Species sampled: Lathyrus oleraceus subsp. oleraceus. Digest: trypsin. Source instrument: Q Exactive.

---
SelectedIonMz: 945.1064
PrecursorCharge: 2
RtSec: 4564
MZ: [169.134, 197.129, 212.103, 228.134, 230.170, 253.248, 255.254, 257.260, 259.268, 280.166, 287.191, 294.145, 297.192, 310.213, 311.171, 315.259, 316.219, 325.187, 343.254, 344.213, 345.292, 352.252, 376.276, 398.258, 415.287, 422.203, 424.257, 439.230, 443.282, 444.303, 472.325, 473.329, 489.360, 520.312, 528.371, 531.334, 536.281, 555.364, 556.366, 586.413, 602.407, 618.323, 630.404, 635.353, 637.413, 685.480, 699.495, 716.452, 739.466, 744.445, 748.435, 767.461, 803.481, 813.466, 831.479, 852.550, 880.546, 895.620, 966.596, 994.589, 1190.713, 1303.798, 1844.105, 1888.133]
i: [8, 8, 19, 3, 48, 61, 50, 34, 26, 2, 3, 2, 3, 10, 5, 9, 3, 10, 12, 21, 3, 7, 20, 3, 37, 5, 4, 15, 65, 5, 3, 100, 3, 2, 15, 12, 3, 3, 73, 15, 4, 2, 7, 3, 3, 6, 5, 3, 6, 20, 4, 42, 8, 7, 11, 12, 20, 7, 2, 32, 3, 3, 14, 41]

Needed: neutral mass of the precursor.
Computed: 1888.198 Da. Method: (m/z − 1.00728) × 2.

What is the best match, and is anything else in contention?
[TMT6plex]-GGVLPNINPVLLPK[TMT6plex]
P(correct): 99%

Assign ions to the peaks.
ion	m/z
internal PV-CO	169.134
internal PV	197.129
internal PN	212.103
internal NI	228.134
whole tag	230.170
b1	287.191
internal VLP	310.213
internal NPV	311.171
a2	316.219
internal LPN	325.187
b2	344.213
y1	376.276
a3	415.287
internal VLPN	424.257
internal PNIN	439.230
b3	443.282
y2	473.329
a4	528.371
internal PNINP	536.281
b4	556.366
y3	586.413
internal PNINPV	635.353
y4	699.495
a6	739.466
b6	767.461
a7	852.550
b7	880.546
y6	895.620
a8	966.596
b8	994.589
b10	1190.713
b11	1303.798

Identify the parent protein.
Histone H2A.1 (P25470, Pisum sativum), residues 114 to 127; it is shared, with other genes numbering 13.

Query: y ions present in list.
y1, y2, y3, y4 and y6.

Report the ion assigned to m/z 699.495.
m/z 699.495, ion y4, the last 4 residues (LLPK), charge 1+.